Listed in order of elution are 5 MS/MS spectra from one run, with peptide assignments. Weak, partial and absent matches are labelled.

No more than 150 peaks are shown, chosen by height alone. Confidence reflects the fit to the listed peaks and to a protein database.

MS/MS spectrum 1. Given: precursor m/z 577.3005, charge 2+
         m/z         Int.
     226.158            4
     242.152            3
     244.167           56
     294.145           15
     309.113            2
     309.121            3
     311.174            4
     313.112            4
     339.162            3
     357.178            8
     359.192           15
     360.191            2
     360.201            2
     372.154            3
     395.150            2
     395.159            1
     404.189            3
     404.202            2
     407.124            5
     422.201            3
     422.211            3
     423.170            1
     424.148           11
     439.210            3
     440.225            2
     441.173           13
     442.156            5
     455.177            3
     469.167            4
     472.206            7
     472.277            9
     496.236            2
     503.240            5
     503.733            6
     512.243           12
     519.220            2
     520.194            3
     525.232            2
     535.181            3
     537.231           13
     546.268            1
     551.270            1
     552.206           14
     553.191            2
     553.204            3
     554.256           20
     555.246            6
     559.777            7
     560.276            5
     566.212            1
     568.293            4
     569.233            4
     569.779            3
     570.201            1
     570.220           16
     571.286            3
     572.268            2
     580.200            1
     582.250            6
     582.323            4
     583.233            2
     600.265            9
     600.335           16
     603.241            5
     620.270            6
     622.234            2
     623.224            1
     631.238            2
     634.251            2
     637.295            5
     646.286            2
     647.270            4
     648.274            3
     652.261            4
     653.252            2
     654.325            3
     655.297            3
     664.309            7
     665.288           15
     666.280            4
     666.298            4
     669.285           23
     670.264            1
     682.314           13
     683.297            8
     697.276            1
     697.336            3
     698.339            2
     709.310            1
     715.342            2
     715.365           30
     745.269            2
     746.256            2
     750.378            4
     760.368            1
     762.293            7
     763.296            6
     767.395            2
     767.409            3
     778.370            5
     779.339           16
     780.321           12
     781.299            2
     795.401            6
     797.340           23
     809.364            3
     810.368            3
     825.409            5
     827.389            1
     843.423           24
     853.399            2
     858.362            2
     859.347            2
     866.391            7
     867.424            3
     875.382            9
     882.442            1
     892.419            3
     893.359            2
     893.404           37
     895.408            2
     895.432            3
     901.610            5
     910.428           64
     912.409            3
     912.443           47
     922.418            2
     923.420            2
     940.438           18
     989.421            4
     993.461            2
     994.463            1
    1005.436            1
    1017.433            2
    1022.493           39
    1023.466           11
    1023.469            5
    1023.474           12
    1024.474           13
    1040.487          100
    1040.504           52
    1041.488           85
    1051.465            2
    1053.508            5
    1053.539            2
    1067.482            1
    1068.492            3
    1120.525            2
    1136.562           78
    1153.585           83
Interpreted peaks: y2 +PK (244.167) | y3 +D (359.192) | y4 +I (472.277) | y5 +Q (600.335) | y6 +D (715.365) | y7 +Q (843.423) | y7++ (422.211) | y8 +S[-18.0106] (912.443) | y9 +Q (1040.504) | b2 +IQ (242.152) | b3 +S[-18.0106] (311.174) | b5 +QD (554.256) | b6 +Q (682.314) | b7 +I (795.401) | b8 +D (910.428) | y5-H2O (582.323) | y7-H2O (825.409) | y8-NH3 (895.408) | y9-H2O (1022.493) | y9-NH3 (1023.474) | y9-NH3++ (512.243) | b3-NH3 (294.145) | b4-NH3 (422.201) | b5-NH3 (537.231) | b6-H2O (664.309) | b6-NH3 (665.288) | b7-NH3 (778.370) | b8-H2O (892.419) | b8-NH3 (893.404) | a6 (654.325) | a7 (767.409) | precursor-H2O++ (568.293) | precursor (1153.585) | internal S[-18.0106]QD (313.112) | internal DQI (357.178) | internal QDQ (372.154) | internal QS[-18.0106]QD (441.173) | internal DQID (472.206) | y9-NH3 isotope (1024.474)
First choice: IQS[-18.0106]QDQIDPK
Certainty: 0.90
Intensity explained: 49%
Cleavages seen: 8 of 9
Observed mass: 1152.586 Da

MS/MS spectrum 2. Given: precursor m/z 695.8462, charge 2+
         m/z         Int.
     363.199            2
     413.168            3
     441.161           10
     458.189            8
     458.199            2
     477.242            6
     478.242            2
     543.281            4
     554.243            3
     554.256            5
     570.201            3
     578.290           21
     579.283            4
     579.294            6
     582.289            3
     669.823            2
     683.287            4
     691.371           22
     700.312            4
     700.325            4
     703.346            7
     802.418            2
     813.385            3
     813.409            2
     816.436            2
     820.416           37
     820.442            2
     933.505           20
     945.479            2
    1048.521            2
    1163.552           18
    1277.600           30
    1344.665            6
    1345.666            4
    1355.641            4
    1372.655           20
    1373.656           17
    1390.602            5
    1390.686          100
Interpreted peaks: y3 +STR (363.199) | y4 +N (477.242) | y5 +T (578.290) | y6 +L (691.371) | y7 +E (820.416) | y8 +I (933.505) | y9 +D (1048.521) | y10 +N[+0.9840] (1163.552) | y10++ (582.289) | y11 +N (1277.600) | b4 (458.189) | b6 +IE (700.312) | b7 +L (813.409) | y7-H2O (802.418) | b4-NH3 (441.161) | b5-NH3 (554.243) | b6-NH3 (683.287) | precursor (1390.686) | y4 isotope (478.242) | y5 isotope (579.294)
First choice: LNN[+0.9840]DIELTNSTR
Certainty: 0.95
Intensity explained: 75%
Cleavages seen: 9 of 11
Observed mass: 1389.678 Da

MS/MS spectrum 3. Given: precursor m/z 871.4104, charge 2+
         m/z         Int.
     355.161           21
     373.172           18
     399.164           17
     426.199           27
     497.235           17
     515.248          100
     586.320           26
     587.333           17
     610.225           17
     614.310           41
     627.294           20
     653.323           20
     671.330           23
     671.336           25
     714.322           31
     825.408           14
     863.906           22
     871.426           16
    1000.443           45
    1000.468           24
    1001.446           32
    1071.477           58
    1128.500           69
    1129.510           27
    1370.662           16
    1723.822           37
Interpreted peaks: y5 (627.294) | y6 +S (714.322) | y9 +TGQ (1000.443) | y10 +A (1071.477) | y11 +G (1128.500) | b4 (373.172) | b6 +AA (515.248) | b7 +V (614.310) | b8 +G (671.336) | b4-H2O (355.161) | b5-H2O (426.199) | b6-H2O (497.235) | b8-H2O (653.323) | b10-H2O (825.408) | a7 (586.320) | y9 isotope (1001.446) | y11 isotope (1129.510)
First choice: ADVSAAVGATGQSGMTYR
Certainty: 0.90
Intensity explained: 76%
Cleavages seen: 7 of 17
Observed mass: 1740.806 Da

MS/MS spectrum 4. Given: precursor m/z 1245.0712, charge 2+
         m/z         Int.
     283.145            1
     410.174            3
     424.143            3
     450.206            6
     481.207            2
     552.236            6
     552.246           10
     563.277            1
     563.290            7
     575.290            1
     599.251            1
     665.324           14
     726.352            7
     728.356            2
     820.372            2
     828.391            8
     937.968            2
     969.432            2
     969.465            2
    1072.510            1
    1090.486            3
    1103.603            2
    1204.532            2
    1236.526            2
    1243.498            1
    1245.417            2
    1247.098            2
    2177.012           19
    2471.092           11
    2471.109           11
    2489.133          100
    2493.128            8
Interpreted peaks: y4 (450.206) | y5 +L (563.290) | y6 +Y (726.352) | y8 +GW (969.465) | y16++ (969.432) | b7 (552.236) | b8 +I (665.324) | b9 +Y (828.391) | b11 +FD (1090.486) | b12 +N (1204.532) | precursor-NH3++ (1236.526)
First choice: GGGEPAT[-18.0106]IYFDNSQTGWYLGMDK
Certainty: 0.20
Could also be: GGGE[-18.0106]PATIYFDNSQTGWYLGMDK, probability 0.10; other, probability 0.70
Positional isomers that this scan does not fully resolve.
Observed mass: 2488.128 Da

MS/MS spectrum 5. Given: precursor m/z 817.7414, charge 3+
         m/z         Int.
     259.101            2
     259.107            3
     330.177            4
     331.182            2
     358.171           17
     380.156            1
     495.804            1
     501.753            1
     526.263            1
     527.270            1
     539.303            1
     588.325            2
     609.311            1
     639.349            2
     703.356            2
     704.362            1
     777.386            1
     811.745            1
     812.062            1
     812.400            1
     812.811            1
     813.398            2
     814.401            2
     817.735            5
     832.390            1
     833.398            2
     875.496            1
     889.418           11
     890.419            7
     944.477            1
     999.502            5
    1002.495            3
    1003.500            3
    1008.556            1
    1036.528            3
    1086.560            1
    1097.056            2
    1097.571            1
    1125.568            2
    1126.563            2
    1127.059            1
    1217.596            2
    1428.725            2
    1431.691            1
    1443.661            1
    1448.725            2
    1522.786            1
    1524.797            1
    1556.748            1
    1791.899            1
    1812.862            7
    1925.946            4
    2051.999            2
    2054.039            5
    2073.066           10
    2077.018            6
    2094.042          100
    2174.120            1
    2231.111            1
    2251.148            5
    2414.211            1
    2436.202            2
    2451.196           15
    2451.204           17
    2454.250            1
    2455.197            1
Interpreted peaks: no ion series assigned
First choice: no reliable match
Observed mass: 2450.202 Da

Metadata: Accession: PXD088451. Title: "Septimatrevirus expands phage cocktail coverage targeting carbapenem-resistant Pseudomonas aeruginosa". Digested with trypsin. Which instrument? timsTOF HT.